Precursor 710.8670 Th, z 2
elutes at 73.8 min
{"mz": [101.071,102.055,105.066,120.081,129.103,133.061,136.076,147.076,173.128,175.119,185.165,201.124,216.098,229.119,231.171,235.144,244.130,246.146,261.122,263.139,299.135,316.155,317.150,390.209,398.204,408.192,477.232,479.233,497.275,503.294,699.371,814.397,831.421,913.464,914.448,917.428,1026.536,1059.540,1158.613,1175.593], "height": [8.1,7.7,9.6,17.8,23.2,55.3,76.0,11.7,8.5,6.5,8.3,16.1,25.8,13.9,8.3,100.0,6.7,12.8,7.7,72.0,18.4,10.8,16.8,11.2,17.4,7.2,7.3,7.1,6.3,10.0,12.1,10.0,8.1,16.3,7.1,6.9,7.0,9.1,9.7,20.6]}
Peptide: YVVDIDKNIDIN, very strong, 99%
Theoretical neutral mass: 1419.7246 Da; Cleavages seen: 6 of 11; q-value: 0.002; Observed mass: 1419.719 Da
Assigned peaks:
- y(1), 133.061
- y(2), 246.146
- y(7), 831.421
- y(9), 1059.540
- y(10), 1158.613
- b(2), 263.139
- b(4), 477.232
- b(10), 1175.593
- y(2)-NH3, 229.119
- y(6)-NH3, 699.371
- y(7)-NH3, 814.397
- a(2), 235.144
- internal-DK, 244.130
- Imm-Y, 136.076

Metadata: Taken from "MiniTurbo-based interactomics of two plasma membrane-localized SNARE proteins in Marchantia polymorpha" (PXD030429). The sample under study is from Marchantia polymorpha. For digestion, trypsin was used. Fragmentation: HCD; instrument: Q Exactive.